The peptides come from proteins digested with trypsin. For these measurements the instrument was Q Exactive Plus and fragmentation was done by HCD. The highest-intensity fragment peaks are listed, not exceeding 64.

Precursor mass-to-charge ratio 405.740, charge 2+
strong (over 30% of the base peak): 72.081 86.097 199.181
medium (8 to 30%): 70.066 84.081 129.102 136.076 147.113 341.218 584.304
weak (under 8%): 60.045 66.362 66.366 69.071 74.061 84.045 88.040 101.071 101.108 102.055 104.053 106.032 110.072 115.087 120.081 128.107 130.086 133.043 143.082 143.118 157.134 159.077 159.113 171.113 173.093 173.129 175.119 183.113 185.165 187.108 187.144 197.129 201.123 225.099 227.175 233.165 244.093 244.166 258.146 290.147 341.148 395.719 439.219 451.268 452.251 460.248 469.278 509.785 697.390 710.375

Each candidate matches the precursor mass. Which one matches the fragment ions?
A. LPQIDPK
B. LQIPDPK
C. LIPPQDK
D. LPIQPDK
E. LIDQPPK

E (LIDQPPK). Count of matched b and y ions: 3 for A, 3 for B, 4 for C, 2 for D and 7 for E.

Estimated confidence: very high, 99%
Peak identities: P immonium = 70.066; Q-NH3 immonium = 84.045; K-NH3 immonium = 84.081; L/I immonium = 86.097; D immonium = 88.040; Q immonium = 101.071; K immonium = 101.108; y1-H2O = 129.102; y1-NH3 = 130.086; y1 = 147.113; a2 = 199.181; b2 = 227.175; internal-DQ = 244.093; y2 = 244.166; internal-DQP = 341.148; y3 = 341.218; y4-H2O = 451.268; b4-H2O = 452.251; y4 = 469.278; y5 = 584.304; y6 = 697.390